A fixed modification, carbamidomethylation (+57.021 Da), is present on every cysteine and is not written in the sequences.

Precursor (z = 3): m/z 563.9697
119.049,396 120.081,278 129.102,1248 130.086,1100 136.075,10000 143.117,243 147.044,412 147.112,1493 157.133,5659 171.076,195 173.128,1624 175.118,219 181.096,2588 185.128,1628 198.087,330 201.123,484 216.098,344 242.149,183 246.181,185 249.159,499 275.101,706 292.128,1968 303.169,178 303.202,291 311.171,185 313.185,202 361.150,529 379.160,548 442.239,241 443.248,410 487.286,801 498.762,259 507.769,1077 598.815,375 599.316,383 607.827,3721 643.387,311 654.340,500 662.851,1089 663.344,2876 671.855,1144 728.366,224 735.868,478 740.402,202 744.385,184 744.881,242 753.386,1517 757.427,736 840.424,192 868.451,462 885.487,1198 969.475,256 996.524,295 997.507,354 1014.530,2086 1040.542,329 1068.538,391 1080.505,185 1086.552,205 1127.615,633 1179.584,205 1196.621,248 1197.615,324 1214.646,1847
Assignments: 136.075: immonium Y; 157.133: a(2); 607.827: y(11)(2+); 663.344: y(12)-17(2+); 1014.530: y(9); 292.128: internal YQ; 1214.646: y(11); 185.128: b(2); 173.128: internal SI-28; 753.386: y(13)(2+); 147.112: y(1); 129.102: y(1)-18; 885.487: y(8); 671.855: y(12)(2+); 130.086: y(1)-17; 662.851: y(12)-18(2+); 507.769: y(9)(2+); 487.286: y(5); 757.427: y(7); 1127.615: y(10); 379.160: internal YQS; 361.150: internal YQS-18; 201.123: internal SI; 443.248: y(8)(2+); 599.316: y(11)-17(2+); 598.815: y(11)-18(2+); 997.507: y(9)-17; 216.098: internal QS; 198.087: internal QS-18; 1197.615: y(11)-17; 643.387: y(6); 996.524: y(9)-18; 303.202: y(3); 498.762: y(9)-18(2+); 744.881: y(13)-17(2+); 740.402: y(7)-17; 246.181: y(2); 744.385: y(13)-18(2+)
Rank 1: ALYQSIEQNRPSGVK
Estimated confidence: 99%
Chemical formula: C73H120N22O24; Calculated monoisotopic mass: 1688.8846 Da; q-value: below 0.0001; Protein match: Large ribosomal subunit protein uL1c (rpl1, A0T0C1); Position in protein: 191-205; Protein's organism: Phaeodactylum tricornutum; Precursor neutral mass: 1688.887 Da; Residues whose order the peaks leave open: A1-L2, P11-S12

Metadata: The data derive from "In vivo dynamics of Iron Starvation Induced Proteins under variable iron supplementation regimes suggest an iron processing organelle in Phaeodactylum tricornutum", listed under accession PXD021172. Origin (species): Phaeodactylum tricornutum. Sample details: material: cells. The protease here was trypsin. Analysis was carried out on Q Exactive Plus.